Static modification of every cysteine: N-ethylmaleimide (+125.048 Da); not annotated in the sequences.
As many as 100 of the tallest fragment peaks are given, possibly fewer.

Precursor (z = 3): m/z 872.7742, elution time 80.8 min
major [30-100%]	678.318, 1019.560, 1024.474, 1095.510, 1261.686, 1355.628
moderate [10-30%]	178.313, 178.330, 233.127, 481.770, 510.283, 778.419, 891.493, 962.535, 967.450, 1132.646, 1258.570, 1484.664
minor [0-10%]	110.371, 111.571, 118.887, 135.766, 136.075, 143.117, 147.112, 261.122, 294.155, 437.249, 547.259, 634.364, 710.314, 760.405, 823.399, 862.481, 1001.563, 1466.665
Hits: {"GHVINLGSIAGIEPYAGGSIYCATK": "99%"}
PTMs: only the fixed ones; Elemental formula: C117H182N30O36S; Intensity explained: 90%; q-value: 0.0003; Source protein: RHTO0S05e06590g1_1 (FGENESH: predicted gene_12.130, A0A061ASV8); Protein positions: 150-174; Observed mass: 2615.301 Da; Order not shown by the fragments: G1-V3, I4-L6, G7-S8, G18-S19, Y21-T24
Assigned peaks: imm. Y at 136.075, y1 at 147.112, internal PY-CO at 233.127, internal PY at 261.122, b3 at 294.155, b9-H2O++ at 437.249, b10++ at 481.770, b11++ at 510.283, b6 at 634.364, y12++ at 678.318, y5 at 710.314, b8-H2O at 760.405, b8 at 778.419, y6 at 823.399, b9 at 891.493, b10 at 962.535, y8 at 967.450, b11 at 1019.560, y9 at 1024.474, y10 at 1095.510, b12 at 1132.646, y11 at 1258.570, b13 at 1261.686, y12 at 1355.628, y13-H2O at 1466.665, y13 at 1484.664

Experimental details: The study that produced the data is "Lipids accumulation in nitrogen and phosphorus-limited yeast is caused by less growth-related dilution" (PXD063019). Organisms in this study: Yarrowia lipolytica and Rhodotorula toruloides. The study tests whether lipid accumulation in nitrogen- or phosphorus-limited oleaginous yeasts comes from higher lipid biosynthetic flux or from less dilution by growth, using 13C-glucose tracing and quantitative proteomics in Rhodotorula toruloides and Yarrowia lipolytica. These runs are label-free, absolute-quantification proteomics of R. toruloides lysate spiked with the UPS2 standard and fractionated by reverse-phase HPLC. Experimental condition: strain: IFO0880; material: cells; method: label-free data-dependent acquisition, Orbitrap Fusion Lumos. enzyme=trypsin. Fragmentation | HCD.